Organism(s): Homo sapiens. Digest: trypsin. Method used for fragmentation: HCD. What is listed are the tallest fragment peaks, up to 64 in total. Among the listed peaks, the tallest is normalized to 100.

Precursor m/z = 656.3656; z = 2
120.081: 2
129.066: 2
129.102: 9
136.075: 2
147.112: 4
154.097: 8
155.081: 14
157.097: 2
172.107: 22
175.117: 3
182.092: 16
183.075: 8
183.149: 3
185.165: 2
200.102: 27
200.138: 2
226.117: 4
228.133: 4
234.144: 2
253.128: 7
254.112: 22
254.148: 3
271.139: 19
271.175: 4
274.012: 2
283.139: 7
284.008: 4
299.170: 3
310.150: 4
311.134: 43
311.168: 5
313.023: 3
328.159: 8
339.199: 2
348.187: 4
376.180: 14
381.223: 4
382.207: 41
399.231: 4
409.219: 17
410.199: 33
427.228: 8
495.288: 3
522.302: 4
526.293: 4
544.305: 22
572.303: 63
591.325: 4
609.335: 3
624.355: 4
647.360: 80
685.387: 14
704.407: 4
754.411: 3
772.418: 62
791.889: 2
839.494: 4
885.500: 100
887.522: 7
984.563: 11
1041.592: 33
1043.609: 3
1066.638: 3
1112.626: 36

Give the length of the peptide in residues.
Residue count: 14.

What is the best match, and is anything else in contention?
QAAGVISLPVGGN[Deamidated]K [99%]

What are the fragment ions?
int(AG) (129.066); y1-H2O+ (129.102); y1+ (147.112); int(GV) (157.097); a2+ (172.107); b2-H2O+ (182.092); b2-NH3+ (183.075); b2+ (200.102); int(AGV) (228.133); b3-H2O+ (253.128); b3-NH3+ (254.112); int(PVG) (254.148); b3+ (271.139); int(AAGV) (299.170); b4-H2O+ (310.150); b4-NH3+ (311.134); int(PVGG) (311.168); b4+ (328.159); y4+ (376.180); a5+ (399.231); b5-H2O+ (409.219); b5-NH3+ (410.199); b5+ (427.228); b6-H2O+ (522.302); y6+ (572.303); b7-H2O+ (609.335); prec-H2O++ (647.360); y7+ (685.387); y8-H2O+ (754.411); y8+ (772.418); y9+ (885.500); y10+ (984.563); y11+ (1041.592); y12+ (1112.626)

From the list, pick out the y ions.
y1, y4, y6, y7, y8, y9, y10, y11 and y12.

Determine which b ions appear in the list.
b2, b3, b4 and b5.